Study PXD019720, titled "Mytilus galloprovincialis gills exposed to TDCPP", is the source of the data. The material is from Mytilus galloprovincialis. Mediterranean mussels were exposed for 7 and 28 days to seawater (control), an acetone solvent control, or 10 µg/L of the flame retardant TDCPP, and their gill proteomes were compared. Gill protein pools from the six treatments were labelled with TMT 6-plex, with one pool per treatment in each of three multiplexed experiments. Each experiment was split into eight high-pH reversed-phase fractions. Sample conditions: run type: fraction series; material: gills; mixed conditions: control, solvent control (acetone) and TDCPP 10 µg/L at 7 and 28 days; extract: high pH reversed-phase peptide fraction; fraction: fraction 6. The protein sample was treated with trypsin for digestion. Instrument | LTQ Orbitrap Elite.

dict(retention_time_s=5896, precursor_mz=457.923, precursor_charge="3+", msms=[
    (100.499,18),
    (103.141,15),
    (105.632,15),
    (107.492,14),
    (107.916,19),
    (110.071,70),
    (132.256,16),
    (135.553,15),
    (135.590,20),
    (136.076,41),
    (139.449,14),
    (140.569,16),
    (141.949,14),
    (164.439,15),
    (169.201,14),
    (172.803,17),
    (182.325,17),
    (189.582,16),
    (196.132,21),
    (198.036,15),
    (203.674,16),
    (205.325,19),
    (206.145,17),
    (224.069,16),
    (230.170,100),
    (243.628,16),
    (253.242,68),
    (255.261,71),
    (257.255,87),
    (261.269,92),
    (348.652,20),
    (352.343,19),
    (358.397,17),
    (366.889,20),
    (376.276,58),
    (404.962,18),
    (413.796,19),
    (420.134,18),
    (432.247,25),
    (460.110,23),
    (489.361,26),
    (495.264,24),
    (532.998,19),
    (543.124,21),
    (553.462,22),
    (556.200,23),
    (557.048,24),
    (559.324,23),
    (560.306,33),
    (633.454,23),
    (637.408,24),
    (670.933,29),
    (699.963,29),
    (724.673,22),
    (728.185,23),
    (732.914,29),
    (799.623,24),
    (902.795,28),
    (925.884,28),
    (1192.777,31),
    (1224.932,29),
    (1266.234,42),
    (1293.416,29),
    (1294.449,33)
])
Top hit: (+229.16)-AMQYC(+57.02)IK(+229.16)
Conf.: 85%
Competing matches: none in contention
Calculated monoisotopic mass: 1370.7456 Da
Share of listed intensity explained: 16%
Bonds covered: 4 of 6
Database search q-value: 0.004
Species: Mytilus galloprovincialis
Order taken from the database: A1-M2, Y4-C5
Peaks accounted for: 136.076 [imm Y]; 230.170 [tag ion]; 376.276 [y1]; 432.247 [b2]; 489.361 [y2]; 560.306 [b3]